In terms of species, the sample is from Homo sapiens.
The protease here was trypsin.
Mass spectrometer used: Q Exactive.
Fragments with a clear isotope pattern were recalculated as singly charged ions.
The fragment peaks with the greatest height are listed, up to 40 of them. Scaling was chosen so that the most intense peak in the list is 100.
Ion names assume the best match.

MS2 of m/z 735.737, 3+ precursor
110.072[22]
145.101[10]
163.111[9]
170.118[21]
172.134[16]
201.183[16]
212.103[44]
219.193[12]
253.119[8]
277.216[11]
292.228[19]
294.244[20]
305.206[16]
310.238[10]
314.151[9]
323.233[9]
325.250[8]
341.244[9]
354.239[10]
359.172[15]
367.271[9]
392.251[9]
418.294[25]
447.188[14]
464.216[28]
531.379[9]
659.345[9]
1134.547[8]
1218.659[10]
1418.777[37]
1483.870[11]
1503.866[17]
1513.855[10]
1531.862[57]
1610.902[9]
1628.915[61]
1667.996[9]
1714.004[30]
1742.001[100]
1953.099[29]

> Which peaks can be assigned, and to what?
ion	m/z
y2	253.119
y4	464.216
b1	418.294
b2	531.379
b8	1218.659
b10	1418.777
b11	1531.862
b12	1628.915
b13	1742.001
b15	1953.099
y4-NH3	447.188
b11-H2O	1513.855
b12-H2O	1610.902
a11	1503.866
a13	1714.004
int. PN	212.103
int. PNF	359.172

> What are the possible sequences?
[iTRAQ8plex]-LLEGEESRISLPLPNFS
Estimated confidence: almost certain

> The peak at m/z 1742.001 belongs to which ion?
The ion observed at m/z 1742.001 is b13. It represents the first 13 residues (LLEGEESRISLPL), charge 1+.